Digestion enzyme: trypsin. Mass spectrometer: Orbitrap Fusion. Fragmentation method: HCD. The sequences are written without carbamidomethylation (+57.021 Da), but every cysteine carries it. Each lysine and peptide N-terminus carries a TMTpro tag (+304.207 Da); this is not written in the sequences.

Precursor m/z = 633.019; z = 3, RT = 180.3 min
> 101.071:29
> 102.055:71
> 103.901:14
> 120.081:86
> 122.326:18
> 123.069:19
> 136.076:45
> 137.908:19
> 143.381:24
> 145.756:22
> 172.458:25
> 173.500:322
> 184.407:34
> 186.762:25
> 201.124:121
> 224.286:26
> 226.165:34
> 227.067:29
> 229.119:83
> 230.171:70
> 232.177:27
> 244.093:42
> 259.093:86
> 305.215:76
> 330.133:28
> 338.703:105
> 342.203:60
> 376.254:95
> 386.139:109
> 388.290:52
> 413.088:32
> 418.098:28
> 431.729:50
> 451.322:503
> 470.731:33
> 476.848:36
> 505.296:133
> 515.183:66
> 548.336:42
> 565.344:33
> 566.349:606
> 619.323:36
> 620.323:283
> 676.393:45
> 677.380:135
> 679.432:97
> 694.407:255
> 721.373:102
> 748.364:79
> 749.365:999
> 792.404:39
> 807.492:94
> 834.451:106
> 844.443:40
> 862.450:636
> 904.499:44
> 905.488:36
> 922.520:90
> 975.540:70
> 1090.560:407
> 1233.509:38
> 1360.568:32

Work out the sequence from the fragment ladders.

The precursor ion (m/z 633.019, charge 3+) has a neutral mass of 1896.035 Da.

The y ions, taken from the C-terminus, build up from water plus a proton (19.018):
y1 451.322: +432.304 = K(+304.21)
y2 566.349: +115.027 = D
y3 694.407: +128.058 = Q
y4 807.492: +113.085 = L/I
y5 922.520: +115.028 = D
From the final y ion to the full peptide (MH+): 974.52 = residues left unassigned

b series, N-terminal end first, starting from the mass of a proton (1.007):
b1 376.254: +375.247 = A with the terminal +304.21
b2 505.296: +129.042 = E
b3 620.323: +115.027 = D
b4 749.365: +129.042 = E
b5 862.450: +113.085 = L/I
b6 975.540: +113.090 = L/I
b7 1090.560: +115.020 = D

The sequence assigned to this spectrum is AEDELLDLQDK, and its computed mass is 1896.034 Da. Note that the steps do not separate L from I.

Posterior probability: 99%
Peak assignments: 101.071 imm Q, 102.055 imm E, 201.124 int LD-CO, 226.165 y1^2+, 229.119 int LD, 244.093 int QD, 305.215 cleaved tag, 338.703 y3-H2O^2+, 342.203 int LLD, 376.254 b1, 451.322 y1, 505.296 b2, 548.336 y2-H2O, 566.349 y2, 620.323 b3, 676.393 y3-H2O, 677.380 y3-NH3, 694.407 y3, 721.373 a4, 749.365 b4, 807.492 y4, 834.451 a5, 844.443 b5-H2O, 862.450 b5, 905.488 y5-NH3, 922.520 y5, 975.540 b6, 1090.560 b7